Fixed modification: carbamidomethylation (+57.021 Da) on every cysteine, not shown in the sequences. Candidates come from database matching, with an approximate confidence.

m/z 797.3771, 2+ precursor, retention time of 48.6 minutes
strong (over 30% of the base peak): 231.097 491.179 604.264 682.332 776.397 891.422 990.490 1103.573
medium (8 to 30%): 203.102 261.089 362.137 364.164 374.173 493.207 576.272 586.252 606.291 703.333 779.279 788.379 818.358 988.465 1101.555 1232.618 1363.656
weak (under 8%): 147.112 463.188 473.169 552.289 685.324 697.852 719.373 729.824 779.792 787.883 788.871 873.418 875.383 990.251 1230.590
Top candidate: TEMEIVDGLIEGCK (99%)
Modifications: only the fixed ones | Share of listed intensity explained: 96% | Cleavages seen: 11 of 13 | Neutral mass: 1592.740 Da
Peaks accounted for: 147.112 (y1), 203.102 (a2), 231.097 (b2), 261.089 (internal EM), 362.137 (b3), 364.164 (y3), 374.173 (internal MEI), 463.188 (a4), 473.169 (b4-18), 491.179 (b4), 493.207 (y4), 552.289 (y10(2+)), 576.272 (a5), 586.252 (b5-18), 604.264 (b5), 606.291 (y5), 682.332 (y12(2+)), 685.324 (b6-18), 703.333 (b6), 719.373 (y6), 776.397 (y7), 788.379 (precursor-18(2+)), 788.871 (precursor-17(2+)), 818.358 (b7), 873.418 (y8-18), 875.383 (b8), 891.422 (y8), 988.465 (b9), 990.490 (y9), 1101.555 (b10), 1103.573 (y10), 1230.590 (b11), 1232.618 (y11), 1363.656 (y12)

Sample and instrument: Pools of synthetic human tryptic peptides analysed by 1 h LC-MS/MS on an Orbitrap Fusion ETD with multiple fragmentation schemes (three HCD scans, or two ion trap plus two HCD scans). Recorded for this sample: run type: standard. Ions fragmented via HCD. These are synthetic peptides, not a digest.